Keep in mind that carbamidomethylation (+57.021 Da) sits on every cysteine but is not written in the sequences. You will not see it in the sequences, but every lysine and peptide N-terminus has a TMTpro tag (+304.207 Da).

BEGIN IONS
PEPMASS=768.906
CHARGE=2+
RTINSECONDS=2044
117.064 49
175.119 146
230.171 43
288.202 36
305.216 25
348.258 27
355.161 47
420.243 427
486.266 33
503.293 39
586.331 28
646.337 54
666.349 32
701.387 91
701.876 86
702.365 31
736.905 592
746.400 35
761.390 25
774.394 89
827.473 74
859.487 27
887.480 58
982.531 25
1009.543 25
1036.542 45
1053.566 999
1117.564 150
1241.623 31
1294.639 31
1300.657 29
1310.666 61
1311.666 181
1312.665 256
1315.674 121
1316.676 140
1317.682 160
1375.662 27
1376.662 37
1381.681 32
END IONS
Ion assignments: 175.119 [y1 +R], 288.202 [y2 +L], 503.293 [y4 +NT], 1117.564 [y9], 420.243 [b1 +D], 646.337 [b3 +PE], 774.394 [b4 +Q], 887.480 [b5 +L], 486.266 [y4-NH3], 586.331 [y5-CH4SO], 827.473 [y7-CH4SO], 1053.566 [y9-CH4SO], 746.400 [a4], 859.487 [a5], 736.905 [parent-CH4SO(2+)], 355.161 [PEQ internal], 305.216 [whole tag]
Proposed peptide: DPEQLM[+15.9949]NTLR
Match probability: 99%
Modified residues: oxidation on M6
Intensity explained: 64%
Bond coverage: 7 of 9
Residues the ladder does not order: P2-E3, N7-T8

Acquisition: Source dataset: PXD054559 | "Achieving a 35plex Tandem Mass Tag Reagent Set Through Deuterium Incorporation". Species of origin: Homo sapiens. Recorded for this sample: material: cells. Protease used: trypsin. Peptide fragmentation: HCD.